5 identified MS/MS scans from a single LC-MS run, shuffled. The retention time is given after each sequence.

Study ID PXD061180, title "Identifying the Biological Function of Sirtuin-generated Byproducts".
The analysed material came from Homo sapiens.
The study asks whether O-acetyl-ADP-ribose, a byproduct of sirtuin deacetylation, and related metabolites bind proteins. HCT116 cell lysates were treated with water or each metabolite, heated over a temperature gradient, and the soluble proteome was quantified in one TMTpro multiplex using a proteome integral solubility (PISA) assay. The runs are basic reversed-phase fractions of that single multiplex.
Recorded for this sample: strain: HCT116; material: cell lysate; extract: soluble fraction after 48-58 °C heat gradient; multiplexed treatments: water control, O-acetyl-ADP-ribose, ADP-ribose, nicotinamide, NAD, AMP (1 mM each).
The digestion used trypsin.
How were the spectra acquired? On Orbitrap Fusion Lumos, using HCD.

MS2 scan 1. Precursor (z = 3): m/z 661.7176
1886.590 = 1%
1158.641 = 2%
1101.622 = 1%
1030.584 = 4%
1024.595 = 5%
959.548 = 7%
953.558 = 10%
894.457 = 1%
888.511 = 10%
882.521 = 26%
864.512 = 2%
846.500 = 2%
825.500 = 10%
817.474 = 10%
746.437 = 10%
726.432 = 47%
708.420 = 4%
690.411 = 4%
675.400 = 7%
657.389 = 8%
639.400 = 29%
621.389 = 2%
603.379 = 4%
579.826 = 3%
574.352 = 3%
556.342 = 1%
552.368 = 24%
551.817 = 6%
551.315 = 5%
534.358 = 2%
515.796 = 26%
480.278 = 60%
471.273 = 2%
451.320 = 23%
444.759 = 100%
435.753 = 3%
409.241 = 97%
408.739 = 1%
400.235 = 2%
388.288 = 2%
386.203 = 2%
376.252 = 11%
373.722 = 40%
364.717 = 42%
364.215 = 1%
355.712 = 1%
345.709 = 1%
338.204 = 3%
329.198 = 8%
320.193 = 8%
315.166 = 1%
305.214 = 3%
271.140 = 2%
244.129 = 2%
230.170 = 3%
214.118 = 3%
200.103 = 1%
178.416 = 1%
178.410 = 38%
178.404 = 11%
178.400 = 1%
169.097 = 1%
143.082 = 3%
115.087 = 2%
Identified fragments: 451.32 = y1 +K(+304.21); 552.37 = y2 +T; 639.40 = y3 +S; 726.43 = y4 +S; 825.50 = y5 +V; 882.52 = y6 +G; 953.56 = y7 +A; 1024.60 = y8 +A; 376.25 = b1 +(+304.21)-A; 574.35 = b3 +PT; 675.40 = b4 +T; 746.44 = b5 +A; 817.47 = b6 +A; 888.51 = b7 +A; 959.55 = b8 +A; 1030.58 = b9 +A; 1101.62 = b10 +A; 1158.64 = b11 +G; 534.36 = y2-H2O; 621.39 = y3-H2O; 708.42 = y4-H2O; 864.51 = y6-H2O; 556.34 = b3-H2O; 657.39 = b4-H2O; 200.10 = int(AAG); 214.12 = int(AAA); 244.13 = int(TAA); 271.14 = int(AAAG); 315.17 = int(TAAA); 305.21 = tag ion
Ranking:
- (+304.21)-APTTAAAAAAGVSSTK(+304.21): 99%
tR = 24.7 min

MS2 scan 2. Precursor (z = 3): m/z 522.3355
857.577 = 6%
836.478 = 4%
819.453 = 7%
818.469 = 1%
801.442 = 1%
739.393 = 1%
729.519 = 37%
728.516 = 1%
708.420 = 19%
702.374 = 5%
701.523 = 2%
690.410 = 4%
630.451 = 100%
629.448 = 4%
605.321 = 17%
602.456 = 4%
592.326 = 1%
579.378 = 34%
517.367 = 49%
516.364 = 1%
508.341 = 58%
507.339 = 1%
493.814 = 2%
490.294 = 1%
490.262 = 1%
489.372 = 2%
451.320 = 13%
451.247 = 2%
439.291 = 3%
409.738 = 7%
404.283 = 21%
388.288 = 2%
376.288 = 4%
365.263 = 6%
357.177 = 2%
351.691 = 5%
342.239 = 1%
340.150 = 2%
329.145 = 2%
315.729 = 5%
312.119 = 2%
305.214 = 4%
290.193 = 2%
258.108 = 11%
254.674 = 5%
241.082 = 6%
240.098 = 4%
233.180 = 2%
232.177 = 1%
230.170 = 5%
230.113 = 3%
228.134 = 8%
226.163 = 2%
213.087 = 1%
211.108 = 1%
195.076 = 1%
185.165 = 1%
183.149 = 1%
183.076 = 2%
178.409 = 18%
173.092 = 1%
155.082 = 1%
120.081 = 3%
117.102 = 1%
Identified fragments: 451.32 = y1 +K(+304.21); 226.16 = y1²⁺; 508.34 = y2 +G; 254.67 = y2²⁺; 579.38 = y3 +A; 290.19 = y3²⁺; 708.42 = y4 +E; 836.48 = y5 +Q; 404.28 = b1 +(+304.21)-V; 517.37 = b2 +I; 630.45 = b3 +L; 729.52 = b4 +V; 857.58 = b5 +Q; 690.41 = y4-H2O; 818.47 = y5-H2O; 819.45 = y5-NH3; 409.74 = y5-H2O²⁺; 376.29 = a1; 489.37 = a2; 602.46 = a3; 701.52 = a4; 228.13 = int(VQ); 230.11 = int(QE-CO); 240.10 = int(QE-H2O); 258.11 = int(QE); 329.15 = int(QEA); 357.18 = int(VQE); 305.21 = tag ion
Ranking:
- (+304.21)-VILVQEAGK(+304.21): 99%
tR = 42.8 min

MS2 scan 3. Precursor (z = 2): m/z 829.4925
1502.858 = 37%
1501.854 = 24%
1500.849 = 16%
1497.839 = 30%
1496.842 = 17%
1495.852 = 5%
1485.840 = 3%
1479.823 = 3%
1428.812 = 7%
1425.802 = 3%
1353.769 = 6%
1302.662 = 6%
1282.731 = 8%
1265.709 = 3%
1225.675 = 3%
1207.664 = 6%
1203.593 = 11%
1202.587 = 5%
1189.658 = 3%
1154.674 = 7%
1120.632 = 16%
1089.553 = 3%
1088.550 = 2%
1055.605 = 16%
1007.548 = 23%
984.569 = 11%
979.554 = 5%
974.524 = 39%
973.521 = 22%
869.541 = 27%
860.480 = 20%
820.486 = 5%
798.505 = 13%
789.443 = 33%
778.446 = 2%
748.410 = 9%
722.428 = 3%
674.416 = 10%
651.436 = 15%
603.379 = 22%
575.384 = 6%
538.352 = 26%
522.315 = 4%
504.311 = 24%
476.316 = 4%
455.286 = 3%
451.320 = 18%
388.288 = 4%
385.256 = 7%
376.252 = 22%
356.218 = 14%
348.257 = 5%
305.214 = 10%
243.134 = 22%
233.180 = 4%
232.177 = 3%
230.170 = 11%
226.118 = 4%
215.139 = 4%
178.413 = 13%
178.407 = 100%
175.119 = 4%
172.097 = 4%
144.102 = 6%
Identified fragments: 451.32 = y1 +K(+304.21); 538.35 = y2 +S; 651.44 = y3 +L; 798.51 = y4 +F; 869.54 = y5 +A; 984.57 = y6 +D; 1055.61 = y7 +A; 1154.67 = y8 +V; 1282.73 = y9 +Q; 376.25 = b1 +(+304.21)-A; 504.31 = b2 +Q; 603.38 = b3 +V; 674.42 = b4 +A; 789.44 = b5 +D; 860.48 = b6 +A; 1007.55 = b7 +F; 1120.63 = b8 +L; 1207.66 = b9 +S; 1265.71 = y9-NH3; 1189.66 = b9-H2O; 348.26 = a1; 476.32 = a2; 575.38 = a3; 979.55 = a7; 820.49 = prec-H2O²⁺; 305.21 = tag ion
Ranking:
- (+304.21)-AQVADAFLSK(+304.21): 99%
tR = 53.9 min

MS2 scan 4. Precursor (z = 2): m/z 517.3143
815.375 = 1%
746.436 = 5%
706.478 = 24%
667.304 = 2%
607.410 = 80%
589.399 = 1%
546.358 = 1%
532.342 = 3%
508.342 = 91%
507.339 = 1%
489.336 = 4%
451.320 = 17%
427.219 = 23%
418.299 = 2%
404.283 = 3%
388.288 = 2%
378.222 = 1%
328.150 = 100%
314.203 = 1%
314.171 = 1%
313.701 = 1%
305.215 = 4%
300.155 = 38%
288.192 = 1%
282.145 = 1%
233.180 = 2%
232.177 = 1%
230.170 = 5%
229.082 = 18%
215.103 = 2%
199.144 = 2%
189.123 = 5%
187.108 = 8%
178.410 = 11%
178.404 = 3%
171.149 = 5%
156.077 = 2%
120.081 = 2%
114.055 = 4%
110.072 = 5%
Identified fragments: 451.32 = y1 +K(+304.21); 508.34 = y2 +G; 607.41 = y3 +V; 706.48 = y4 +V; 114.06 = b1 +(+42.01)-A; 229.08 = b2 +D; 328.15 = b3 +V; 427.22 = b4 +V; 589.40 = y3-H2O; 300.16 = a3; 171.15 = int(VV-CO); 187.11 = int(DV-CO); 199.14 = int(VV); 215.10 = int(DV); 314.17 = int(DVV); 305.22 = tag ion
Ranking:
- (+42.01)-ADVVVGK(+304.21): 99%
tR = 28.5 min

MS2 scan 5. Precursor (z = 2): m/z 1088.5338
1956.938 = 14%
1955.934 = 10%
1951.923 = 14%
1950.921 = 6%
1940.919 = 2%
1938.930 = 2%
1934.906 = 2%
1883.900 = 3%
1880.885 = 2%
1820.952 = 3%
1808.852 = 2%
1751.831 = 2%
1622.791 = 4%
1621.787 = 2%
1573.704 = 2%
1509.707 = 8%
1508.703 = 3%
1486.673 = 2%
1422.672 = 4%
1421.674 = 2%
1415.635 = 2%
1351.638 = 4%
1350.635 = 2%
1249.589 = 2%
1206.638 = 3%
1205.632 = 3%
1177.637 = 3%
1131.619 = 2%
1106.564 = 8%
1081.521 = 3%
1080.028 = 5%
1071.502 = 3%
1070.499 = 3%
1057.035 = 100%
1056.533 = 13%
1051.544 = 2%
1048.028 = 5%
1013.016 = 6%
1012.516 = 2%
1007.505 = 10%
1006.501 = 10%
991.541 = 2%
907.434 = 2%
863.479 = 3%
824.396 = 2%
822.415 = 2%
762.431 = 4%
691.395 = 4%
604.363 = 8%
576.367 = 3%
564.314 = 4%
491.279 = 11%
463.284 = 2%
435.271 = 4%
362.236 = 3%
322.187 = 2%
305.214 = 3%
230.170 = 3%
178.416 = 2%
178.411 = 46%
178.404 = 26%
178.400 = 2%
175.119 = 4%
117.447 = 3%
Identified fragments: 175.12 = y1 +R; 322.19 = y2 +F; 435.27 = y3 +I; 564.31 = y4 +E; 824.40 = y6 +ME; 1070.50 = y8 +VM(+15.99); 362.24 = b1 +(+304.21)-G; 491.28 = b2 +E; 604.36 = b3 +I; 691.40 = b4 +S; 762.43 = b5 +A; 863.48 = b6 +T; 991.54 = b7 +Q; 1106.56 = b8 +D; 1205.63 = b9 +V; 907.43 = y7-CH4SO; 1006.50 = y8-CH4SO; 1249.59 = y10-CH4SO; 1350.64 = y11-CH4SO; 1421.67 = y12-CH4SO; 1508.70 = y13-CH4SO; 1621.79 = y14-CH4SO; 463.28 = a2; 576.37 = a3; 1177.64 = a9; 1056.53 = prec-CH4SO²⁺; 1080.03 = prec-NH3²⁺; 305.21 = tag ion; 1007.51 = y8-CH4SO+i; 1071.50 = y8+i; 1206.64 = b9+i; 1422.67 = y12-CH4SO+i; 1622.79 = y14-CH4SO+i
Ranking:
- (+304.21)-GEISATQDVM(+15.99)MEEIFR: 95%
tR = 63.6 min